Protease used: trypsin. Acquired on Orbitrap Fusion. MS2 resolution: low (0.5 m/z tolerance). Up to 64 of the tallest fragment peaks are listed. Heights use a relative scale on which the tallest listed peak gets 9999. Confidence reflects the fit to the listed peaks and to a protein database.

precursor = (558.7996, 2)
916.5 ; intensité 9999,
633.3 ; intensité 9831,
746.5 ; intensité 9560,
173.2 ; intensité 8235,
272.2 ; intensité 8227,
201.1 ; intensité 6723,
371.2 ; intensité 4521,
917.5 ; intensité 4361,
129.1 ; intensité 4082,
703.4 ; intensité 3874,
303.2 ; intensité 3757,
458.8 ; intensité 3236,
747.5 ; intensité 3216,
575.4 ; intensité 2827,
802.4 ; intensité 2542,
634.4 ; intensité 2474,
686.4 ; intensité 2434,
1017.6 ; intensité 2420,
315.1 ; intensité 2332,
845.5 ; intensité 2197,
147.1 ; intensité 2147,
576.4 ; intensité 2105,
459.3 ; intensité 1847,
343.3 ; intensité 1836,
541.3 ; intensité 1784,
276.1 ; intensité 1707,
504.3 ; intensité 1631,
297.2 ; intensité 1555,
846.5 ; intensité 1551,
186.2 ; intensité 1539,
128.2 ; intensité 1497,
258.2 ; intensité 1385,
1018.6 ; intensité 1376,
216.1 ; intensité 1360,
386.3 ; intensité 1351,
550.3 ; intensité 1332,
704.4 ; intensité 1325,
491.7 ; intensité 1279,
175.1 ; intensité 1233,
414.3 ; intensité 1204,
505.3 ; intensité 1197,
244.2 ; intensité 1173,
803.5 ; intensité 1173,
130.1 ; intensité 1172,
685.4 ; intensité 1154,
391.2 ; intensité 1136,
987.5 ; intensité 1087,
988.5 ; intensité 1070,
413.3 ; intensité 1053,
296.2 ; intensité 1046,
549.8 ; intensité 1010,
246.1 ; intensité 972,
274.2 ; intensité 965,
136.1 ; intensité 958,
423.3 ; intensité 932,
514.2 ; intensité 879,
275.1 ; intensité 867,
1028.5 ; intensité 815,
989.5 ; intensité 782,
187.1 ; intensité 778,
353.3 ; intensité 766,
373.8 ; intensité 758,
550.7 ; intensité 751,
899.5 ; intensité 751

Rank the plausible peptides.
VTNVQALDEK - 0.99

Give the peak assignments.
147.1 y1 +K
276.1 y2 +E
391.2 y3 +D
504.3 y4 +L
575.4 y5 +A
703.4 y6 +Q
802.4 y7 +V
916.5 y8 +N
458.8 y8^2
1017.6 y9 +T
201.1 b2 +VT
315.1 b3 +N
414.3 b4 +V
129.1 y1-H2O
258.2 y2-H2O
685.4 y6-H2O
686.4 y6-NH3
899.5 y8-NH3
297.2 b3-H2O
173.2 a2
386.3 a4
549.8 parent-H2O^2
704.4 y6+i
803.5 y7+i
917.5 y8+i
1018.6 y9+i

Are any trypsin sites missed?
No missed sites.